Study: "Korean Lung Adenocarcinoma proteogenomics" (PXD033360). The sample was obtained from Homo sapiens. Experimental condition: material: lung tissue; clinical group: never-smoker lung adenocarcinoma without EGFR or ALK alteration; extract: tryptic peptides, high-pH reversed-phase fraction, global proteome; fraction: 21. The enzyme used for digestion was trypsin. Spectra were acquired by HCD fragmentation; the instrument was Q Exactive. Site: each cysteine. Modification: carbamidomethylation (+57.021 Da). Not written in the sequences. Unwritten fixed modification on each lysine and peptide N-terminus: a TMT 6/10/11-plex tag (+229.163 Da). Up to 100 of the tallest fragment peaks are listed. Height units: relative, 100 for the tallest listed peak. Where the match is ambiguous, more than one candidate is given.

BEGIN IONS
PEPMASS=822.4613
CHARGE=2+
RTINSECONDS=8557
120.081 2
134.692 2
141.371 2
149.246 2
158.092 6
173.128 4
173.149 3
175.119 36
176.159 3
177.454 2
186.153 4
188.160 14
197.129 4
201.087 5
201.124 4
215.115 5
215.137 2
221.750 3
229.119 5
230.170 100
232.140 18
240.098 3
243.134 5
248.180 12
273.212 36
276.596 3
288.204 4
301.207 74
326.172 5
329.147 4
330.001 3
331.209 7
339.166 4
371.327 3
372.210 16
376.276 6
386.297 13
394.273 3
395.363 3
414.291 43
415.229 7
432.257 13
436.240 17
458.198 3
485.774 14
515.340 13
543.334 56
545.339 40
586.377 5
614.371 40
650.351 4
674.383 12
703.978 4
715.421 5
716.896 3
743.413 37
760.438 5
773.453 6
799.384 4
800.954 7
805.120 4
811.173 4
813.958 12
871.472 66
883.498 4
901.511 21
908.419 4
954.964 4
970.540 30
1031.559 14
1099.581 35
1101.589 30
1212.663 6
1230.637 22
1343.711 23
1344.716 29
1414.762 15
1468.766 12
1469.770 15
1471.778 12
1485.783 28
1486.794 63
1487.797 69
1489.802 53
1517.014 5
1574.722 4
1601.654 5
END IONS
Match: ALEAEQVEITVGR 99%
Theoretical neutral mass: 1642.9093 Da | Explained intensity: 64% | Bond coverage: 12 of 12 | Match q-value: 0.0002 | From protein: Epiplakin (EPPK1, P58107) | Taxon: Homo sapiens
Peak identities: 175.119: y1, 232.140: y2, 331.209: y3, 432.257: y4, 545.339: y5, 674.383: y6, 773.453: y7, 901.511: y8, 1101.589: y10, 1230.637: y11, 1343.711: y12, 301.207: b1, 414.291: b2, 543.334: b3, 614.371: b4, 743.413: b5, 871.472: b6, 970.540: b7, 1099.581: b8, 1212.663: b9, 158.092: y1-NH3, 215.115: y2-NH3, 415.229: y4-NH3, 883.498: y8-H2O, 273.212: a1, 386.297: a2, 515.340: a3, 586.377: a4, 715.421: a5, 173.128: int TV-CO, 197.129: int IT-H2O, 201.087: int EA, 201.124: int TV, 215.137: int IT, 229.119: int VE, 243.134: int LE, 329.147: int AEQ, 230.170: whole tag, 1344.716: y12 13C